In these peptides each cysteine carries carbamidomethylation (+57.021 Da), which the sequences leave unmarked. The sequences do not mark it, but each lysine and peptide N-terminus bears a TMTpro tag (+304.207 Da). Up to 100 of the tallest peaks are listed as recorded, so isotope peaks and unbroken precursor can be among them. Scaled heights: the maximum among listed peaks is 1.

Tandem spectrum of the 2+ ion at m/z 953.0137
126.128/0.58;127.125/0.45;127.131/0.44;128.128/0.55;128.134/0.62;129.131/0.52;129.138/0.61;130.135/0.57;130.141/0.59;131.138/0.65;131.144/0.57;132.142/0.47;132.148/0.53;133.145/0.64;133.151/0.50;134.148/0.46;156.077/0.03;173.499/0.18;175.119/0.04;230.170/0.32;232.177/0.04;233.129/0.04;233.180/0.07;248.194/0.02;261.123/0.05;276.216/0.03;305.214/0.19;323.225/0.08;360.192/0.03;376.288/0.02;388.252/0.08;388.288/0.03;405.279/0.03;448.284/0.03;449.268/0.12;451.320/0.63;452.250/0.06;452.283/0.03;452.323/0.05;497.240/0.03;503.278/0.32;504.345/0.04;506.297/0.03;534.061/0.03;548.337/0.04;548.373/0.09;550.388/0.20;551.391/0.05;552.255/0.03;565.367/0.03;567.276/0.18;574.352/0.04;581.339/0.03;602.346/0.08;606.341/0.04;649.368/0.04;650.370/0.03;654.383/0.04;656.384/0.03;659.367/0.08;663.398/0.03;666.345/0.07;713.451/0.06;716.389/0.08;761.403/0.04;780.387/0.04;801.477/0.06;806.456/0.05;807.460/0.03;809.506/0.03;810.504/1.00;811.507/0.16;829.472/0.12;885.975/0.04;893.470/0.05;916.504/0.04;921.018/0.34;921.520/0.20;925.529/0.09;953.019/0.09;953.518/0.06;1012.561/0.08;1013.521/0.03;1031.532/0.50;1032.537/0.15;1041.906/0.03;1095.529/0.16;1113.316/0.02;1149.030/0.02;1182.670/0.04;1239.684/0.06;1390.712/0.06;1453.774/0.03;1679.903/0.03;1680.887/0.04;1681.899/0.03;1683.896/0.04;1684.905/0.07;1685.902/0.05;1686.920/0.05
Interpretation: M[Oxidation]DVGGLSDPYVK, 99%
Mods: oxidation on M1; Chemical formula: C72[13C]14H139N15[15N]4O26S; Monoisotopic mass: 1904.0210 Da; Precursor mass error: -4.3 ppm; Precursor neutral mass: 1904.013 Da
Peak labels:
tag reporter 126.128
tag reporter 127.125
tag reporter 127.131
tag reporter 128.128
tag reporter 128.134
tag reporter 129.131
tag reporter 129.138
tag reporter 130.135
tag reporter 130.141
tag reporter 131.138
tag reporter 131.144
tag reporter 132.142
tag reporter 132.148
tag reporter 133.145
tag reporter 133.151
tag reporter 134.148
cleaved tag 305.214
int PYV 360.192
y1 451.320
b1 452.250
y1 13C 452.323
b2-CH4SO 503.278
y2 550.388
y2 13C 551.391
b2 567.276
b3-CH4SO 602.346
b4-CH4SO 659.367
b3 666.345
y3 713.451
b5-CH4SO 716.389
b5 780.387
y4 810.504
y4 13C 811.507
b6-CH4SO 829.472
b6 893.470
b7-CH4SO 916.504
parent-CH4SO^2+ 921.018
parent-CH4SO^2+ 13C 921.520
y5 925.529
parent^2+ 953.019
parent^2+ 13C 953.518
y6 1012.561
b8-CH4SO 1031.532
b8-CH4SO 13C 1032.537
b8 1095.529
y8 1182.670
y9 1239.684
b11-CH4SO 1390.712
y11 1453.774

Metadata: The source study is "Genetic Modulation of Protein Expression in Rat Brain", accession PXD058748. Sample species: Rattus norvegicus. The sample: material: whole brain. Digestion protease: trypsin. Spectra were recorded on Orbitrap Fusion using HCD fragmentation.